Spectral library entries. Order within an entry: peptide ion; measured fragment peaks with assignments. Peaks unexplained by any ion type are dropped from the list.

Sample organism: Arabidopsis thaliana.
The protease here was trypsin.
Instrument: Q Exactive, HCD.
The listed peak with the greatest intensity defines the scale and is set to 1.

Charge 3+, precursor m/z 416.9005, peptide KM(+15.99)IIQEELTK
101.071, 0.91 imm. Q; 102.055, 0.60 imm. E; 129.102, 0.67 y1-18; 130.086, 0.35 y1-17; 147.113, 0.79 y1; 195.113, 0.10 b3^2; 212.139, 0.22 b2-64; 248.160, 0.77 y2; 276.137, 0.26 b2; 325.223, 0.26 b3-64;
361.245, 0.49 y3; 365.193, 0.14 y6-18^2; 371.210, 0.10 b3-18; 372.196, 0.13 b3-17; 374.210, 0.10 int. M(+15.99)II; 389.221, 1.00 b3; 438.306, 0.21 b4-64; 472.277, 0.21 y4-18; 474.312, 0.14 a4; 490.286, 0.33 y4;
502.306, 0.60 b4; 601.318, 0.17 y5-18; 619.329, 0.63 y5; 630.366, 0.10 b5; 730.361, 0.56 y6-17; 747.390, 0.12 y6
Confidence in the match: 0.99

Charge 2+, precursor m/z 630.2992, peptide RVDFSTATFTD
120.081, 1.00 imm. F; 134.045, 0.08 y1; 217.081, 0.10 y2-18; 221.128, 0.15 int. TF-28; 235.091, 0.56 y2; 249.123, 0.16 int. TF; 332.158, 0.03 int. TFT-18; 344.672, 0.03 b6-18^2; 350.169, 0.03 int. TFT; 364.149, 0.11 y3-18;
371.201, 0.06 b3; 380.193, 0.06 b7-18^2; 430.715, 0.13 b8-18^2; 465.194, 0.04 y4-18; 605.301, 0.08 b5; 621.289, 0.04 precursor-18^2; 706.349, 0.09 b6; 749.392, 0.07 a7; 777.385, 0.18 b7; 850.440, 0.03 a8;
860.427, 0.26 b8-18; 878.438, 0.22 b8; 997.511, 0.13 a9; 1025.500, 0.13 b9
Confidence in the match: 0.99

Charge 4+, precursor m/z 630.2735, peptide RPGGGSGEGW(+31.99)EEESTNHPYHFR
175.119, 0.16 y1; 187.071, 0.12 int. GE; 241.081, 0.13 int. EE-18; 254.161, 0.11 b2; 259.092, 0.10 int. EE; 276.138, 0.07 b7-18^2; 322.188, 0.14 y2; 349.665, 0.13 b8^2; 360.188, 0.07 y5^2; 378.176, 0.06 b9^2;
425.227, 0.08 b5; 428.712, 0.06 y6^2; 459.246, 0.15 y3; 484.263, 0.08 a6; 485.736, 0.08 y7^2; 487.211, 0.07 b10^2; 512.259, 0.21 b6; 536.262, 0.09 y8^2; 551.732, 0.06 b11^2; 569.282, 0.44 b7;
579.776, 0.42 y9^2; 622.314, 0.08 y4; 635.293, 0.18 y10-18^2; 644.298, 0.36 y10^2; 698.323, 0.62 b8; 699.814, 0.24 y11-18^2; 700.315, 0.27 y11-18^2 M+1; 708.818, 0.46 y11^2; 719.363, 1.00 y5; 727.350, 0.07 a9;
737.337, 0.09 b9-18; 755.344, 0.52 b9; 764.335, 0.29 y12-18^2; 856.421, 0.14 y6; 910.883, 0.20 y14^2; 970.474, 0.07 y7; 973.412, 0.17 b10
Confidence in the match: 0.90